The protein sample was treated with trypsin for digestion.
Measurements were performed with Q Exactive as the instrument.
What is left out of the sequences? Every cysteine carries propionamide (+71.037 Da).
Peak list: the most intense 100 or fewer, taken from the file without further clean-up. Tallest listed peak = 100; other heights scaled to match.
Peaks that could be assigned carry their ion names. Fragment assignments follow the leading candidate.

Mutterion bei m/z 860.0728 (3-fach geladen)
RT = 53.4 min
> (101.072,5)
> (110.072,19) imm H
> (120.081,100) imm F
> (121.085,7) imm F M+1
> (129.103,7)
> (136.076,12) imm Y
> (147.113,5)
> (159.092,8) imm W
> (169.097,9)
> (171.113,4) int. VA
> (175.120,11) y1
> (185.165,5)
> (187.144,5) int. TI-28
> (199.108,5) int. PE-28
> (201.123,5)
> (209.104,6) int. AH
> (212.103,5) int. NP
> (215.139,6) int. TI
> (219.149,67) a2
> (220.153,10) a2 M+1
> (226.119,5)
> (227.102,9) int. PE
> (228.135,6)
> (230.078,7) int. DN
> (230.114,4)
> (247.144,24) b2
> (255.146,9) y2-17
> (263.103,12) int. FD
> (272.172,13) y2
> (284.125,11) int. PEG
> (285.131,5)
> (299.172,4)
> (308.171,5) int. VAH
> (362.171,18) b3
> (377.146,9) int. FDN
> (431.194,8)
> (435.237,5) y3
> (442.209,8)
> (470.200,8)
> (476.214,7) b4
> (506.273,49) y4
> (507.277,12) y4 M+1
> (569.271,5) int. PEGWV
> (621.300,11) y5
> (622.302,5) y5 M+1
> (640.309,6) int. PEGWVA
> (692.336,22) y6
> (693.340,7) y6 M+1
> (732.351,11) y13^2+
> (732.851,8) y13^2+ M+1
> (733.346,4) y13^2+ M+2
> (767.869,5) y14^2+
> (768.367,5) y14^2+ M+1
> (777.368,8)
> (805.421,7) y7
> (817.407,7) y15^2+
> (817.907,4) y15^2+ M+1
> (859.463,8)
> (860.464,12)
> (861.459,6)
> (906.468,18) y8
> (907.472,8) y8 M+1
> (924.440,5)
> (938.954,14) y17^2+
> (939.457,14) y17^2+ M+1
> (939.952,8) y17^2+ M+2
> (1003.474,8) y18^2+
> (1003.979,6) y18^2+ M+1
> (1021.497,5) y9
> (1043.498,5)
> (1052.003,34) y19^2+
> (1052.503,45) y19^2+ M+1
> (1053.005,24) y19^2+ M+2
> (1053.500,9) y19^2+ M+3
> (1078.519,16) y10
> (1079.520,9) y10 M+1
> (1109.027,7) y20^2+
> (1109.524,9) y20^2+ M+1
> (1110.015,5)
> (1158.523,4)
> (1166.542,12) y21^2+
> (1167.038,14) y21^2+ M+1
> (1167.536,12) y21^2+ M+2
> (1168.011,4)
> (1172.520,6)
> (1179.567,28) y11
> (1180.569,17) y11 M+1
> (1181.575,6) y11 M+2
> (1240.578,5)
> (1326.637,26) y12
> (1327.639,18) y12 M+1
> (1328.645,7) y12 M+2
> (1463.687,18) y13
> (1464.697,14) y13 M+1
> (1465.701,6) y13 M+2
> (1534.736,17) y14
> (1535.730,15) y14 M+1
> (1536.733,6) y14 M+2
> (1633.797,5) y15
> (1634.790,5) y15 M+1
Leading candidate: VFDNPEGWVAHFTGDTIADAYPR
Probability correct: 0.99
Elemental formula: C118H164N30O36
Theoretical neutral mass: 2577.1925 Da
Precursor error: +1.6 ppm
Share of listed intensity explained: 87%
Bond coverage: 20 of 22
Order taken from the database: V1-F2, G7-W8